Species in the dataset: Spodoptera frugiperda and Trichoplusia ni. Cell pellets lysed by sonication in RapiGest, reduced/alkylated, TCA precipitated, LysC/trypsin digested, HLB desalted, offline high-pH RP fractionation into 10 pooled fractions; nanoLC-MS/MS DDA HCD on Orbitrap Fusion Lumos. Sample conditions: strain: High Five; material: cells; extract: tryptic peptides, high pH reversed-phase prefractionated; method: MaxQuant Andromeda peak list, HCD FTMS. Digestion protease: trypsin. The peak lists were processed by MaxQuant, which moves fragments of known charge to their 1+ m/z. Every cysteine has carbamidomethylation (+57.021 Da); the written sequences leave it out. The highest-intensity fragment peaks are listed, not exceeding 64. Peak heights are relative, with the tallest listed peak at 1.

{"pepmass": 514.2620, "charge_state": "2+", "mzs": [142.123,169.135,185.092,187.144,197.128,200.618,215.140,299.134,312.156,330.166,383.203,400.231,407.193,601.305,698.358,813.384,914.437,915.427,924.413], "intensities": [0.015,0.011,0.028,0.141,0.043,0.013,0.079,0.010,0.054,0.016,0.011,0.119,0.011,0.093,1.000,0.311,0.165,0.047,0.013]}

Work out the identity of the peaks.
400.231 is y4, 601.305 is y6, 698.358 is y7, 813.384 is y8, 407.193 is y8(2+), 914.437 is y9, 215.140 is b2, 330.166 is b3, 383.203 is y4-NH3, 197.128 is b2-H2O, 312.156 is b3-H2O, 187.144 is a2, 185.092 is internal PS, 299.134 is internal PSN

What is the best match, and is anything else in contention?
* ITDPSNPAGR: 99%

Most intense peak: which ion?
You are looking at y7 at m/z 698.358, which corresponds to the last 7 residues (PSNPAGR), charge 1+.

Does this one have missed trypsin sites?
None.